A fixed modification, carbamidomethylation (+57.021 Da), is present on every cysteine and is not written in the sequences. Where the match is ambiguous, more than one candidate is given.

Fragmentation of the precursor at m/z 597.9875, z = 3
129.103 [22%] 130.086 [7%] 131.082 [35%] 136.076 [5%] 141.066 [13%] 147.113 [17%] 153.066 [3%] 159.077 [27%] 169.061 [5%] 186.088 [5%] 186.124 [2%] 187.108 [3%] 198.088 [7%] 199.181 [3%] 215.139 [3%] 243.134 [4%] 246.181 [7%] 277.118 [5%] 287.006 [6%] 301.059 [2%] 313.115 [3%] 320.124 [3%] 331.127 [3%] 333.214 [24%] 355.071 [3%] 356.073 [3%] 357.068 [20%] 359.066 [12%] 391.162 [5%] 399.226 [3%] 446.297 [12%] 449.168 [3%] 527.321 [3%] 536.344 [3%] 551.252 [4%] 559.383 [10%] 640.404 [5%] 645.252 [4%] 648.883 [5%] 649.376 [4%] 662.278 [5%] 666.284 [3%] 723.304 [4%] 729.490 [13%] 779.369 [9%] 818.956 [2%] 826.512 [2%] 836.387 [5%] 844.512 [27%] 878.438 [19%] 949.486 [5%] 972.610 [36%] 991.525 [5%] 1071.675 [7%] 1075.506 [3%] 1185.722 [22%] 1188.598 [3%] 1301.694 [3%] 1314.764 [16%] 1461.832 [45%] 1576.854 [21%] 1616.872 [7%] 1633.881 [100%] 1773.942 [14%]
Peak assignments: 147.11 (y1 +K), 246.18 (y2 +V), 333.21 (y3 +S), 446.30 (y4 +I), 559.38 (y5 +L), 729.49 (y7 +GL), 844.51 (y8 +D), 972.61 (y9 +K), 1071.68 (y10 +V), 536.34 (y10²⁺), 1185.72 (y11 +N), 1314.76 (y12 +E), 1461.83 (y13 +F), 1576.85 (y14 +D), 1633.88 (y15 +G), 159.08 (b2 +GT), 331.13 (b4 +GD), 129.10 (y1-H2O), 130.09 (y1-NH3), 215.14 (y4-NH3²⁺), 826.51 (y8-H2O), 648.88 (y12-H2O²⁺), 649.38 (y12-NH3²⁺), 141.07 (b2-H2O), 198.09 (b3-H2O), 313.12 (b4-H2O), 131.08 (a2), 187.11 (int(SV)), 277.12 (int(FE)), 320.12 (int(GDF)), 391.16 (int(FEN)), 399.23 (int(DGLL)), 449.17 (int(GDFE))
Rank 1: GTGDFENVKDGLLISVK
Estimated probability: 99%
Mods: none
Chemical formula: C79H130N20O27
Theoretical neutral mass: 1790.9414 Da
Explained intensity: 75%
Protein match: T9SS sorting signal type C domain-containing protein (SAMN05444388_1341, A0A1M5WDX0)
Protein's organism: Flavobacterium johnsoniae
Termini: one end was not made by the enzyme
Residues whose order the peaks leave open: G1-T2, G11-L12

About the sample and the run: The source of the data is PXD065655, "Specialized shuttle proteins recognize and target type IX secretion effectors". The analysed material came from Flavobacterium johnsoniae. The sample: strain: CJ1827 (streptomycin-resistant derivative of ATCC 17061); material: cell lysate; medium: Casitone Yeast Extract (CYE); extract: anti-GFP co-immunoprecipitation after DSSO cross-linking. The protease used was trypsin. The mass spectrometer was Q Exactive Plus. The peak lists were processed by MaxQuant, which moves fragments of known charge to their 1+ m/z.